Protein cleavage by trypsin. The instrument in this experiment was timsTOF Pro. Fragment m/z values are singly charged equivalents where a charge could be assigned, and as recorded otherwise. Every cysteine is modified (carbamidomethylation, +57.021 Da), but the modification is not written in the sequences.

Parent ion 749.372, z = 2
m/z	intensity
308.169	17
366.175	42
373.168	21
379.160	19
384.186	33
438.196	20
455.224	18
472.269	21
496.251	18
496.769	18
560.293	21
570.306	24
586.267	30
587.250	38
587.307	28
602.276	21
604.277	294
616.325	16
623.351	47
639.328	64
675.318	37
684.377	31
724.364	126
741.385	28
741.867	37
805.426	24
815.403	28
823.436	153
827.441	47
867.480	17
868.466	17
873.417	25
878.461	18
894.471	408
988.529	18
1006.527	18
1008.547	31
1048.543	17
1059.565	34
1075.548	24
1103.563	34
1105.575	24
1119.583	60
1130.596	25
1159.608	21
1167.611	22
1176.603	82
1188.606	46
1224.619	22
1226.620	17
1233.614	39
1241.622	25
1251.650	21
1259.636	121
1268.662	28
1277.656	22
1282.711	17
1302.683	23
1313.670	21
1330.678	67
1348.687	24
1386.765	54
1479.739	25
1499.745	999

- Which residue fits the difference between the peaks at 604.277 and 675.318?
  They sit 71.041 apart, and that matches alanine (A) (residue mass 71.037).

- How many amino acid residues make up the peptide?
  15 residues.

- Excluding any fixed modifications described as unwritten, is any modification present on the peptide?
  No modification to report.

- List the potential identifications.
  AEATTLHVAPQGTAM
Est. probability: 99%

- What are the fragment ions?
  y6 (604.277), y7 (675.318), y12 (1226.620), b4 (373.168), b6 (587.307), b7 (724.364), b8 (823.436), b9 (894.471), b11 (1119.583), b11++ (560.293), b12 (1176.603), b13 (1277.656), b13++ (639.328), b14 (1348.687), y6-H2O (586.267), y6-NH3 (587.250), b8-H2O (805.426), b13-H2O (1259.636), b14-H2O (1330.678), PQGT internal (384.186), PQGTA internal (455.224)

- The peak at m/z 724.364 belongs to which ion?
  m/z 724.364 = b7; the first 7 residues (AEATTLH), charge 1+.